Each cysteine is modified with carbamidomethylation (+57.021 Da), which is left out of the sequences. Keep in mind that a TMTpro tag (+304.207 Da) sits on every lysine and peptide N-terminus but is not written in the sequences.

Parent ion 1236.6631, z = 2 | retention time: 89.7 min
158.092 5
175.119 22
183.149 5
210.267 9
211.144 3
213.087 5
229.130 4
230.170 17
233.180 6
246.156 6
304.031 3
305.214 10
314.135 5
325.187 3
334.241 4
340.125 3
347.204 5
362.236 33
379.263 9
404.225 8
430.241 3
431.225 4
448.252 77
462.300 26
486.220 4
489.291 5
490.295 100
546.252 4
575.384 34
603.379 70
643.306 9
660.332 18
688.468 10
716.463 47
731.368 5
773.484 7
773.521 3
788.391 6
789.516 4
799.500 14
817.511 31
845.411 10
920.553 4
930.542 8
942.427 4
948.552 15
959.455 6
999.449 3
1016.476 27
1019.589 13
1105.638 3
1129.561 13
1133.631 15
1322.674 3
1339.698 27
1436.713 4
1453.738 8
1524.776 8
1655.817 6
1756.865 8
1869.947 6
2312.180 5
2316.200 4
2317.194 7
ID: GQILTMANPIIGNGGAPDTTAR (very strong, 99%)
Chemical formula: C99[13C]7H179N29[15N]2O34S; Calculated mass: 2471.3127 Da; Precursor mass error: -0.4 ppm; Explained intensity: 90%; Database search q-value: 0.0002; Species: Rattus norvegicus
Interpreted peaks:
  158.092 y1-NH3
  175.119 y1
  183.149 int PI-CO
  211.144 int PI
  213.087 int PD
  229.130 y2-NH3
  246.156 y2
  305.214 whole tag
  314.135 int PDT
  325.187 int NPI
  334.241 a1
  347.204 y3
  362.236 b1
  430.241 y4-H2O
  431.225 y4-NH3
  448.252 y4
  462.300 a2
  486.220 int PDTTA
  490.295 b2
  546.252 y5-NH3
  575.384 a3
  603.379 b3
  643.306 y6-NH3
  660.332 y6
  688.468 a4
  716.463 b4
  731.368 y7
  788.391 y8
  789.516 a5
  799.500 b5-H2O
  817.511 b5
  845.411 y9
  920.553 a6
  930.542 b6-H2O
  942.427 y10-NH3
  948.552 b6
  959.455 y10
  999.449 y11-NH3
  1016.476 y11
  1019.589 b7
  1105.638 a8
  1129.561 y12
  1133.631 b8
  1322.674 y14-NH3
  1339.698 y14
  1436.713 y15-NH3
  1453.738 y15
  1524.776 y16
  1655.817 y17
  1756.865 y18
  1869.947 y19

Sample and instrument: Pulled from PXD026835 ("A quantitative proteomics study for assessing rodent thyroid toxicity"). The sample comes from Rattus norvegicus. Conditions of this sample: strain: Wistar (RjHan:WI), male; material: liver; fraction: 1. Digest: trypsin. MS2 spectra: HCD, acquired on Q Exactive HF.